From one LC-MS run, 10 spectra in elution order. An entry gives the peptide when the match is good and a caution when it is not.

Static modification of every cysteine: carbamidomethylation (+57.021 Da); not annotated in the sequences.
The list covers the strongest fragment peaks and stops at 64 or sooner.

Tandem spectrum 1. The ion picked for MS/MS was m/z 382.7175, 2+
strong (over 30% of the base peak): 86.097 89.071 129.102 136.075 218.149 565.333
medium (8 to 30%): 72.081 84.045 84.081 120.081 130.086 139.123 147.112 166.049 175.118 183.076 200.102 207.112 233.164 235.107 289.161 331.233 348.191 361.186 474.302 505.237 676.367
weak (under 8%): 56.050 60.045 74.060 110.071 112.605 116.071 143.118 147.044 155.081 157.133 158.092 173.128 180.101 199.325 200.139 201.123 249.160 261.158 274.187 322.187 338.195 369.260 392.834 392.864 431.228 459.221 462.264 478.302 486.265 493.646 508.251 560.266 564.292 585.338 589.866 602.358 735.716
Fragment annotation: 147.112: y_1; 218.149: y_2; 331.233: y_3; 478.302: y_4; 565.333: y_5; 200.102: b_2; 129.102: y_1-H2O; 130.086: y_1-NH3; 200.139: y_2-H2O; 201.123: y_2-NH3; 676.367: y_6-NH3; 338.195: y_6-H2O++; 183.076: b_2-NH3; 207.112: int(SF-CO); 233.164: int(FI-CO); 235.107: int(SF); 261.158: int(FI); 348.191: int(SFI); 60.045: immonium S; 84.045: immonium Q-NH3; 84.081: immonium K-NH3; 86.097: immonium L/I; 120.081: immonium F
Top candidate: AQSFIAK
How sure: 0.95
Error: -3.1 ppm
Bond coverage: 5 of 6
Protein: Malate dehydrogenase (G4V7Z7)
Protein's organism: Schistosoma mansoni

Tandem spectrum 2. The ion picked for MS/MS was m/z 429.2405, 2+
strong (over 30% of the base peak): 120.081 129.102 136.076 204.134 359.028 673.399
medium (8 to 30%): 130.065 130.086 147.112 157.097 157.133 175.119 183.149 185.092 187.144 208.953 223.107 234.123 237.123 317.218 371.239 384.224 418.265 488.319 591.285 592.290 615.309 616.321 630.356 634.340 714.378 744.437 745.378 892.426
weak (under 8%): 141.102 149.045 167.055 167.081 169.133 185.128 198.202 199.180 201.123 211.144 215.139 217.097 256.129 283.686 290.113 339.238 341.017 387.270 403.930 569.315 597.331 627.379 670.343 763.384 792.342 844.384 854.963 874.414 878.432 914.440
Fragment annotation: -
Top candidate: no reliable match
A peptide near this m/z would explain some peaks: VPSAKPIKEESETIGK/4 at m/z 428.99, with 147.112: y_1; 204.134: y_2; 317.218: y_3; 418.265: y_4; 634.340: y_6; 763.384: y_7; 892.426: y_8

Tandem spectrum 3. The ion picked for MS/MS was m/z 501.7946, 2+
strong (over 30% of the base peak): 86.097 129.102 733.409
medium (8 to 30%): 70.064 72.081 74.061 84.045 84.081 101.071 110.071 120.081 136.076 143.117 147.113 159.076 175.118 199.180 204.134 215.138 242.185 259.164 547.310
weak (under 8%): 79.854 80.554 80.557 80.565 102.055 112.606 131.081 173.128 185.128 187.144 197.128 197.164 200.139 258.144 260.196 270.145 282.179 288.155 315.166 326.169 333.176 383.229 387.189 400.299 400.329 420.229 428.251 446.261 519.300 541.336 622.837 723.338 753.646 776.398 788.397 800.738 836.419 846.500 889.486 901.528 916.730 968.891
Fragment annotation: 147.113: y_1; 889.486: y_8; 428.251: b_4; 541.336: b_5; 129.102: y_1-H2O; 258.144: y_2-H2O; 282.179: b_3-H2O; 173.128: a_2; 315.166: int(SVQ); 72.081: immonium V; 84.045: immonium E-H2O; 84.081: immonium K-NH3; 86.097: immonium L/I; 101.071: immonium Q; 102.055: immonium E
Top candidate: LSVQLVSEK
How sure: 0.45
Could also be: SLNIIDSIK (0.15)

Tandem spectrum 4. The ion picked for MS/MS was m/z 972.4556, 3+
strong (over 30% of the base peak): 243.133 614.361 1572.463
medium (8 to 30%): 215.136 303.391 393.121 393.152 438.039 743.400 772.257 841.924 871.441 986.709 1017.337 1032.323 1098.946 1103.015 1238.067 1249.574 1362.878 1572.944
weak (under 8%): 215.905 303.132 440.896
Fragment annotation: -
Top candidate: none found

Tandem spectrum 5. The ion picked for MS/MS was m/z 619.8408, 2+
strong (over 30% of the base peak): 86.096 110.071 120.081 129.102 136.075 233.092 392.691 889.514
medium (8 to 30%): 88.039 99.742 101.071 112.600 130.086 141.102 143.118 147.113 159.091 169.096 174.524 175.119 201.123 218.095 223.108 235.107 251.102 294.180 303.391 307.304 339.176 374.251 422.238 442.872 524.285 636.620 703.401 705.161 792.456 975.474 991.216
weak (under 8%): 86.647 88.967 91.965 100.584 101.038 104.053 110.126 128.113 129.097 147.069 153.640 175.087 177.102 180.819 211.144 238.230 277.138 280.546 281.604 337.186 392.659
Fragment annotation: 147.113: y_1; 422.238: y_3; 792.456: y_7; 889.514: y_8; 251.102: b_2; 129.102: y_1-H2O; 130.086: y_1-NH3; 233.092: b_2-H2O; 223.108: a_2; 141.102: int(PA-CO); 169.096: int(PA); 201.123: int(LS); 86.096: immonium L/I; 101.071: immonium Q; 120.081: immonium F; 136.075: immonium Y
Top candidate: YSVPALSVFQK
How sure: 0.75

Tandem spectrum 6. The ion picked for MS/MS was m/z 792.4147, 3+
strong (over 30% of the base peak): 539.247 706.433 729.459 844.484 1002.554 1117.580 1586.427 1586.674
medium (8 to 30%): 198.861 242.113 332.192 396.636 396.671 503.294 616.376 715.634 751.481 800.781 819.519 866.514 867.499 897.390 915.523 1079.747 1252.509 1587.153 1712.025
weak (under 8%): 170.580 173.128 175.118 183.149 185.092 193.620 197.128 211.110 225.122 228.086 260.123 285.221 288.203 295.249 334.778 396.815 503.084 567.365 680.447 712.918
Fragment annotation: -
Top candidate: none found

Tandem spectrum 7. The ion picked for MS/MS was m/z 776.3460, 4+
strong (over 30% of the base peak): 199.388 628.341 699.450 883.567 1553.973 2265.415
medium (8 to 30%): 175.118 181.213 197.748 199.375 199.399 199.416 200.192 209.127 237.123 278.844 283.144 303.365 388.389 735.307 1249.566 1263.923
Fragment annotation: -
Top candidate: none found

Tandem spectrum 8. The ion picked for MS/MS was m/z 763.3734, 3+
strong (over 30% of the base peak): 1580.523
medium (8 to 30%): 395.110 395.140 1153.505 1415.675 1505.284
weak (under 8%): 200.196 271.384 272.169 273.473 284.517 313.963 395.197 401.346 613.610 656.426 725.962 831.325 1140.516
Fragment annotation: -
Top candidate: unknown

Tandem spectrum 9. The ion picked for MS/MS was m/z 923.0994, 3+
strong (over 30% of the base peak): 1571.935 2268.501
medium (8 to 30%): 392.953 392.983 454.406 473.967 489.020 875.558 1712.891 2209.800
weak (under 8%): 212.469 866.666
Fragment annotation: -
Top candidate: none found

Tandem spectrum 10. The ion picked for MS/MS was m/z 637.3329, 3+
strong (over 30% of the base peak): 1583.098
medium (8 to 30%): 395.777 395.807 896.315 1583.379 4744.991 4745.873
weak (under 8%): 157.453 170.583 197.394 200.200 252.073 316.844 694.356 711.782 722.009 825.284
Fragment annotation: -
Top candidate: unidentified

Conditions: The sample was prepared from Schistosoma mansoni. Recorded for this sample: material: esophageal fragment of adult worm; time: adult, 45 days after mouse infection. The proteins had been digested by trypsin. Instrument of acquisition: Q Exactive HF.